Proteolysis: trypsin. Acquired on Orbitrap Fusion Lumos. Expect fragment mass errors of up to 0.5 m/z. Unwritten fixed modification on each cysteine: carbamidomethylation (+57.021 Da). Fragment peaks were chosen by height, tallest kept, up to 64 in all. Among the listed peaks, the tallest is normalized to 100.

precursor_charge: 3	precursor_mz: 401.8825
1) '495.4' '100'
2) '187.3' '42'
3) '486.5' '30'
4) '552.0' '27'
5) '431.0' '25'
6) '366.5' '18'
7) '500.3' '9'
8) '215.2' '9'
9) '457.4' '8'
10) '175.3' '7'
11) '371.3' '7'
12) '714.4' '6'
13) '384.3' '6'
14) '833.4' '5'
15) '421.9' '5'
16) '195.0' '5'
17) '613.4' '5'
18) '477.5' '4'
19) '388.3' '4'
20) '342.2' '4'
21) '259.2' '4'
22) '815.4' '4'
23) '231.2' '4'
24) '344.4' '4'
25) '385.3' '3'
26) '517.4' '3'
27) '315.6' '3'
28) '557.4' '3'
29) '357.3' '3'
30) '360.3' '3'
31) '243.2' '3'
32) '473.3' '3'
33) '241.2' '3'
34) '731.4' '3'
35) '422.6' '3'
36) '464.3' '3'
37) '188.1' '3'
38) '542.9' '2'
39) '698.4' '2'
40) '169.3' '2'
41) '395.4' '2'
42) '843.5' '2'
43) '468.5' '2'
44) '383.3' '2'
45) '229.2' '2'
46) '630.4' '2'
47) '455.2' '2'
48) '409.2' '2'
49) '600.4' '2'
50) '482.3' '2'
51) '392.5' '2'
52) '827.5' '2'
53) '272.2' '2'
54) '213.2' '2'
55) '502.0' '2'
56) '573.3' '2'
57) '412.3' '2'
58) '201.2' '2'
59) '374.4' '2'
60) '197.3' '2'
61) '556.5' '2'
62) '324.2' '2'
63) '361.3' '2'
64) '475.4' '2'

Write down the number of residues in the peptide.
The peptide is 10 residues long.

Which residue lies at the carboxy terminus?
R, arginine.

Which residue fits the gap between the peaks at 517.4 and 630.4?
The gap is 113.0, which matches leucine or isoleucine (L/I), residue mass 113.1.

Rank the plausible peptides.
TLEETLEGRR, near certain

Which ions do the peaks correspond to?
ion	m/z
y1 +R	175.3
y3 +GR	388.3
y4 +E	517.4
y5 +L	630.4
y6 +T	731.4
y6(2+)	366.5
y7(2+) +E	431.0
y8(2+) +E	495.4
y9(2+) +L	552.0
b2 +TL	215.2
b4 +EE	473.3
y4-NH3	500.3
y8-H2O(2+)	486.5
a2	187.3

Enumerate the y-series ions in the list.
y1, y3, y4, y5, y6, y7, y8 and y9.

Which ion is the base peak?
The ion y8(2+) gives the peak at m/z 495.4; it corresponds to the last 8 residues (EETLEGRR), charge 2+.

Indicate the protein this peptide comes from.
MICOS complex subunit MIC60 (IMMT, A0A6J0TVT4), residues 272 to 281.

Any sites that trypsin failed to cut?
Cleavage did not occur after R9; the total is 1.